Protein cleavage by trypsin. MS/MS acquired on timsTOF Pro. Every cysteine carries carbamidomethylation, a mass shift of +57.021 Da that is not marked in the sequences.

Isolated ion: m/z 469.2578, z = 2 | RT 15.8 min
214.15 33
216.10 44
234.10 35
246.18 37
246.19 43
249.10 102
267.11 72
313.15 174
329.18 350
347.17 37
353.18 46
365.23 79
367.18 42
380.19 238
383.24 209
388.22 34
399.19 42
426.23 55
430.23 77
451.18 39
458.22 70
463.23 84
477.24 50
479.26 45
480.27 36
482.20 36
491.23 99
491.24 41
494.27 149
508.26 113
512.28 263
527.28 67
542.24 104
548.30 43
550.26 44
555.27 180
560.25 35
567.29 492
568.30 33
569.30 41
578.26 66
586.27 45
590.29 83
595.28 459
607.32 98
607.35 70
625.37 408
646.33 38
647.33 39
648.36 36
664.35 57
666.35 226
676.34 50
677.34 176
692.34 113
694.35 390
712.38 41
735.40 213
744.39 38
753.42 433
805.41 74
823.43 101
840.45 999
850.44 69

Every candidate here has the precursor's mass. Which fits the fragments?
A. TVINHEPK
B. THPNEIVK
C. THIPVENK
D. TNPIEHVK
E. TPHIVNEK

The answer is D, TNPIEHVK. Tally of matched b and y ions: 1 for A, 2 for B, 0 for C, 9 for D and 0 for E.

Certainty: 0.90
Marked peaks: 625.37 [y5], 512.28 [y4], 380.19 [int(IEH)], 383.24 [y3], 555.27 [b5], 313.15 [b3], 494.27 [y4-H2O], 692.34 [b6], 365.23 [y3-H2O], 607.35 [y5-H2O], 527.28 [a5], 426.23 [b4], 477.24 [int(PIEH)], 479.26 [int(IEHV)], 216.10 [b2], 246.18 [y2]